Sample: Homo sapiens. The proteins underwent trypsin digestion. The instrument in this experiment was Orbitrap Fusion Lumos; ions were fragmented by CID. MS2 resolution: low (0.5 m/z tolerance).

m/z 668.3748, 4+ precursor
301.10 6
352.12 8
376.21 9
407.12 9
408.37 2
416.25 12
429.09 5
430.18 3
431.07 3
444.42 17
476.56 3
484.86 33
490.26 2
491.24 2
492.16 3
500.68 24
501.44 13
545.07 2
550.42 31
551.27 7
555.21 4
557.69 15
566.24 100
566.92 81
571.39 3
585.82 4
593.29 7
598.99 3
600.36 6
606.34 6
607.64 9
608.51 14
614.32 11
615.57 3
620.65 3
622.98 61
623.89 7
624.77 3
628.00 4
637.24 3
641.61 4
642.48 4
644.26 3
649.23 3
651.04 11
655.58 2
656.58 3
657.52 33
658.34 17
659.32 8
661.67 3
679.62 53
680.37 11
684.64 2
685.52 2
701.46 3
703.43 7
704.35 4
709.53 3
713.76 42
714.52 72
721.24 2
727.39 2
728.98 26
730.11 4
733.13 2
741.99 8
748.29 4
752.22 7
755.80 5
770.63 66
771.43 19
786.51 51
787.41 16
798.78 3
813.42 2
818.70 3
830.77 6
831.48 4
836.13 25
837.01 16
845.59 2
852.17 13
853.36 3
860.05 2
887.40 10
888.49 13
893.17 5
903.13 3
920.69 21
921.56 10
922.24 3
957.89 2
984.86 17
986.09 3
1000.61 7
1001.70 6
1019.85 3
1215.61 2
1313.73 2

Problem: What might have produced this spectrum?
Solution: [+229.1629]-VTGLTEGLVDVILYHQPDDK[+229.1629] (prob. 99%)

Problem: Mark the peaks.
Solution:
376.21 y1+
491.24 y2+
606.34 y3+
703.43 y4+
831.48 y5+
484.86 y6++
566.24 y7++
622.98 y8++
679.62 y9++
786.51 y11++
836.13 y12++
600.36 b4+
701.46 b5+
887.40 b7+
444.42 b7++
1000.61 b8+
550.42 b9++
1313.73 b11+
713.76 b12++
770.63 b13++
852.17 b14++
920.69 b15++
984.86 b16++
657.52 b11++ or y15+++
728.98 y10++ or y17+++
704.35 y4+ isotope

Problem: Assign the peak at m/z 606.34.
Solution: The peak at m/z 606.34 is y3+: the last 3 residues (DDK), charge 1+.

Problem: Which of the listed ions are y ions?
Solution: y1, y2, y3, y4, y5, y6, y7, y8, y9, y11 and y12.

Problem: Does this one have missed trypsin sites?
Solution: None present.

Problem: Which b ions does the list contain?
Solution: b4, b5, b7, b8, b9, b11, b12, b13, b14, b15 and b16.